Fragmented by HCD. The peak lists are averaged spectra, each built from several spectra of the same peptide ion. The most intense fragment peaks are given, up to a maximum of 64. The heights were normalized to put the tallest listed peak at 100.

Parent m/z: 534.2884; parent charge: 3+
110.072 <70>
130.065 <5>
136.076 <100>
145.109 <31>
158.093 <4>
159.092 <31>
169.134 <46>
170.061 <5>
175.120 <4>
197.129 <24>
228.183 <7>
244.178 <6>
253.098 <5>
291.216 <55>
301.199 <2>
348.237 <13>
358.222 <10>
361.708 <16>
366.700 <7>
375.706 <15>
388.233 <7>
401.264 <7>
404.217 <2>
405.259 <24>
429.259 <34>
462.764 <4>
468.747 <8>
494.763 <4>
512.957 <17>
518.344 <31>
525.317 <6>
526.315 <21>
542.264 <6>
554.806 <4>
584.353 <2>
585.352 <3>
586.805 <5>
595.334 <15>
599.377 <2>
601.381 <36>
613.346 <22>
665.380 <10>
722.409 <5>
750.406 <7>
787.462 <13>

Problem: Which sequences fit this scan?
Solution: (+144.10)-VNAPSHWM(+15.99)LNK(+144.10)
How sure: 99%
Lower-ranked matches: -

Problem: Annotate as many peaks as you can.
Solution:
291.216 y1 +K(+144.10)
405.259 y2 +N
518.344 y3 +L
665.380 y4 +M(+15.99)
494.763 y6^2 +HW
586.805 y8^2 +PS
244.178 b1 +(+144.10)-V
358.222 b2 +N
429.259 b3 +A
526.315 b4 +P
613.346 b5 +S
750.406 b6 +H
375.706 b6^2
468.747 b7^2 +W
542.264 b8^2 +M(+15.99)
388.233 y2-NH3
601.381 y4-CH4SO
787.462 y5-CH4SO
462.764 y6-CH4SO^2
554.806 y8-CH4SO^2
595.334 b5-H2O
366.700 b6-H2O^2
401.264 a3
585.352 a5
722.409 a6
512.957 precursor-CH4SO^3
110.072 immonium H
159.092 immonium W
145.109 tag ion

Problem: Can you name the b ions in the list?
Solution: b1, b2, b3, b4, b5, b6, b7 and b8.

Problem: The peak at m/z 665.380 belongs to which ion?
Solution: m/z 665.380 represents y4, namely the last 4 residues (MLNK), charge 1+.